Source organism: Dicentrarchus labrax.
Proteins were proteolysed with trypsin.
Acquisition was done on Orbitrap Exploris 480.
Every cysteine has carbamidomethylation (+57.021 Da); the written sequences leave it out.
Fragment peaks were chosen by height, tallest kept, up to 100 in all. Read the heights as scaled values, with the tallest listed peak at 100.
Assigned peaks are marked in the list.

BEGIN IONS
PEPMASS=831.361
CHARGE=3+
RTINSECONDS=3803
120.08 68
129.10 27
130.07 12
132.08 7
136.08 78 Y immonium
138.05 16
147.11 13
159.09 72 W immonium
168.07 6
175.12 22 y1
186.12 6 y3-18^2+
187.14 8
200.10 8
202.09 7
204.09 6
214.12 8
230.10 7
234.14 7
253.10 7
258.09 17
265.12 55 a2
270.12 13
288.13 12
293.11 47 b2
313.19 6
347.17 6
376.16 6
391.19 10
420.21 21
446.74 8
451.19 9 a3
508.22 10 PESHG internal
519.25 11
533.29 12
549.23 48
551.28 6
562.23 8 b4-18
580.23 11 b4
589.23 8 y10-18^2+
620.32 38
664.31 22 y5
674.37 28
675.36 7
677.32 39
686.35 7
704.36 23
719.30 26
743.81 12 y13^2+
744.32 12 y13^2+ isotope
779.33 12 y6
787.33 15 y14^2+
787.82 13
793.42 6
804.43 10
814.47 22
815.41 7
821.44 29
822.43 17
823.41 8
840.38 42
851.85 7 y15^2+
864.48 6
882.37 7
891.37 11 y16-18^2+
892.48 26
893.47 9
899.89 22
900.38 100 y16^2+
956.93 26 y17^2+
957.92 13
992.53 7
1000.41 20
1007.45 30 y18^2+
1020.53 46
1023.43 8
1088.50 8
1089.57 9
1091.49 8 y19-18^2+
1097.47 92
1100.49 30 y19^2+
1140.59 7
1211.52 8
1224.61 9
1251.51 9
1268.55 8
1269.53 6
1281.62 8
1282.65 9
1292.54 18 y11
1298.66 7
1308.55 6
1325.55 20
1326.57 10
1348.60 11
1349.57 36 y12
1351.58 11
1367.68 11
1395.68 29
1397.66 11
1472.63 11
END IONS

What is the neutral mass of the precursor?
First m/z − 1.00728, then × 3: 2491.061 Da.

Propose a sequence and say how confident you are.
YEWTLPESHGPTAEDDN[+0.9840]CLTR - probable, 90%

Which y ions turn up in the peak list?
y1, y5, y6, y11, y12, y13, y14, y15, y16, y17, y18 and y19.

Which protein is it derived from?
Hephaestin (cp, A0A8C4EIT7), residues 161 to 181.